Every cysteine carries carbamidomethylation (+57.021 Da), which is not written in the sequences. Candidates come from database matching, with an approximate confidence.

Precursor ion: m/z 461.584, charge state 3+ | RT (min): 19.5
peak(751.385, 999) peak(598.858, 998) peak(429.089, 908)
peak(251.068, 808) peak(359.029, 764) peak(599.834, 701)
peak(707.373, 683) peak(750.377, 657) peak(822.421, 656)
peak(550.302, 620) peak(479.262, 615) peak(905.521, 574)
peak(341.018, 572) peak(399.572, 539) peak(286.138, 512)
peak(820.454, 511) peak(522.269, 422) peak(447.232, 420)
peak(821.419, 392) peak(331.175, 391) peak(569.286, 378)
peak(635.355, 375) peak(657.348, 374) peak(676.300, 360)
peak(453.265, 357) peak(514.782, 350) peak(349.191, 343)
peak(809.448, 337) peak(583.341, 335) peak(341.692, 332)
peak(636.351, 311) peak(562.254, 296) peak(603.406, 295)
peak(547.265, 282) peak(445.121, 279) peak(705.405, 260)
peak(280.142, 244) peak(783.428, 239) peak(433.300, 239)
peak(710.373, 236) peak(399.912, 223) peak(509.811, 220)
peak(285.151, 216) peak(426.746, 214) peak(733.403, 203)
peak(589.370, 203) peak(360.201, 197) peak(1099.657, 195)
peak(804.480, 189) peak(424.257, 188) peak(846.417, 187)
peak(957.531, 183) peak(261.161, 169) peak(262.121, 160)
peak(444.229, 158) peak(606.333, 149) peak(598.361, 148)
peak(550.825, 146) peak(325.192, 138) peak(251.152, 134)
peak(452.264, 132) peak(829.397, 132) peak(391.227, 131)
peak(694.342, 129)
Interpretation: VGAPVIGLNDSGGAR, high, 90%
Modified residues: none | Theoretical neutral mass: 1381.7314 Da | Bond coverage: 7 of 14 | Neutral mass: 1381.730 Da | Stretches of unproven order: V1-P4, G7-L8, G12-R15
Labelled peaks:
peak(751.385, 999)(?) peak(598.858, 998)(?) peak(429.089, 908)(?)
peak(251.068, 808)(?) peak(359.029, 764)(?) peak(599.834, 701)(?)
peak(707.373, 683)(?) peak(750.377, 657)(?) peak(822.421, 656)(?)
peak(550.302, 620)(?) peak(479.262, 615)(?) peak(905.521, 574)(?)
peak(341.018, 572)(?) peak(399.572, 539)(?) peak(286.138, 512)(?)
peak(820.454, 511)(?) peak(522.269, 422)(?) peak(447.232, 420)(y5)
peak(821.419, 392)(?) peak(331.175, 391)(?) peak(569.286, 378)(?)
peak(635.355, 375)(?) peak(657.348, 374)(?) peak(676.300, 360)(y7)
peak(453.265, 357)(?) peak(514.782, 350)(?) peak(349.191, 343)(?)
peak(809.448, 337)(?) peak(583.341, 335)(?) peak(341.692, 332)(?)
peak(636.351, 311)(?) peak(562.254, 296)(y6) peak(603.406, 295)(?)
peak(547.265, 282)(?) peak(445.121, 279)(?) peak(705.405, 260)(?)
peak(280.142, 244)(?) peak(783.428, 239)(?) peak(433.300, 239)(?)
peak(710.373, 236)(?) peak(399.912, 223)(?) peak(509.811, 220)(?)
peak(285.151, 216)(?) peak(426.746, 214)(?) peak(733.403, 203)(?)
peak(589.370, 203)(?) peak(360.201, 197)(y4) peak(1099.657, 195)(?)
peak(804.480, 189)(?) peak(424.257, 188)(b5) peak(846.417, 187)(y9)
peak(957.531, 183)(?) peak(261.161, 169)(?) peak(262.121, 160)(?)
peak(444.229, 158)(?) peak(606.333, 149)(?) peak(598.361, 148)(?)
peak(550.825, 146)(?) peak(325.192, 138)(b4) peak(251.152, 134)(?)
peak(452.264, 132)(?) peak(829.397, 132)(?) peak(391.227, 131)(?)
peak(694.342, 129)(?)

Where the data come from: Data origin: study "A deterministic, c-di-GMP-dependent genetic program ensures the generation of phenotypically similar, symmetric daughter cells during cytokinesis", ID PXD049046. Species: Myxococcus xanthus. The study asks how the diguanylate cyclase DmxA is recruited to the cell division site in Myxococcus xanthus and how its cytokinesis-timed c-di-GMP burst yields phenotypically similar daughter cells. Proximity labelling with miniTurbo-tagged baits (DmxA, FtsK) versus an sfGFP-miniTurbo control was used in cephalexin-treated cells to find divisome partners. Recorded for this sample: material: cells; treatment: biotin 100 µM and cephalexin 35 µg/ml; time: 4 h; medium: 1% CTT liquid medium; extract: streptavidin enrichment of biotinylated proteins, on-bead tryptic digest. The digesting enzyme was trypsin. MS instrument: Orbitrap Exploris 480 | fragmentation: HCD.